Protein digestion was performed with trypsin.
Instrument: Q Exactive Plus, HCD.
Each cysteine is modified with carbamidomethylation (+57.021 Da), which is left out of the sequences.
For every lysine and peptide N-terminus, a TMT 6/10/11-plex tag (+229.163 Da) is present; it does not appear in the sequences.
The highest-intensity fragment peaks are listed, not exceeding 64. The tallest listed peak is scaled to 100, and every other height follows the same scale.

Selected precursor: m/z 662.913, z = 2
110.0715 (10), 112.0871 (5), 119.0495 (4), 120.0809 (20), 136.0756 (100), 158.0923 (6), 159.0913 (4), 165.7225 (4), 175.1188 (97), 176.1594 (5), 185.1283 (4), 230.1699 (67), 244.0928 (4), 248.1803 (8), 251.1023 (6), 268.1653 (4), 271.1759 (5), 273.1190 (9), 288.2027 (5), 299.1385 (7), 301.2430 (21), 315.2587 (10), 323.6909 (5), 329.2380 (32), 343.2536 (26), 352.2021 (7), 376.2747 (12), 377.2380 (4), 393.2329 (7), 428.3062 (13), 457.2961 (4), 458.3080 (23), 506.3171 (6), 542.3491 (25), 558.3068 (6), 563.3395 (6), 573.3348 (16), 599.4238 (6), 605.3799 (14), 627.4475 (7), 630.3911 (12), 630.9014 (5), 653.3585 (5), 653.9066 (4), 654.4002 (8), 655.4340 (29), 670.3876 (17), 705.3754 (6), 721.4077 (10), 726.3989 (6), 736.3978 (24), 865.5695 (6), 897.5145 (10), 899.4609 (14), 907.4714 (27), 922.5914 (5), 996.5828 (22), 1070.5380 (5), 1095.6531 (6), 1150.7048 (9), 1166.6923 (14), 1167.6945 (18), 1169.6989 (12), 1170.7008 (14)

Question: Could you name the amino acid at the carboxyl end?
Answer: Arginine, symbol R.

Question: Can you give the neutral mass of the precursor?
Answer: With 1.00728 as the proton mass, (m/z − 1.00728) × 2 = 1323.811 Da.

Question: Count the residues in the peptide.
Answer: 10 residues in total.

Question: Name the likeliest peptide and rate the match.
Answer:
#1 VVNIPIGIDR 99%

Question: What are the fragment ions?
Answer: 112.0871 [R-NH3 immonium]; 158.0923 [y1-NH3+]; 175.1188 [y1+]; 230.1699 [intact tag]; 268.1653 [int PIG]; 273.1190 [y2-NH3+]; 301.2430 [a1+]; 329.2380 [b1+]; 428.3062 [b2+]; 542.3491 [b3+]; 573.3348 [y5+]; 653.3585 [y6-NH3+]; 653.9066 [precursor-H2O++]; 654.4002 [precursor-NH3++]; 655.4340 [b4+]; 670.3876 [y6+]; 865.5695 [b6+]; 897.5145 [y8+]; 922.5914 [b7+]; 996.5828 [y9+]; 1150.7048 [b9+]

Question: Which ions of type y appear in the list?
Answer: y1, y5, y6, y8 and y9.

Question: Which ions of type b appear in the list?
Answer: b1, b2, b3, b4, b6, b7 and b9.

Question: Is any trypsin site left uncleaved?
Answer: No, none.

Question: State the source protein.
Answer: Glycosyl transferase family 1 (DQK91_05455, A0A6P1ZLA4), residues 163 to 172.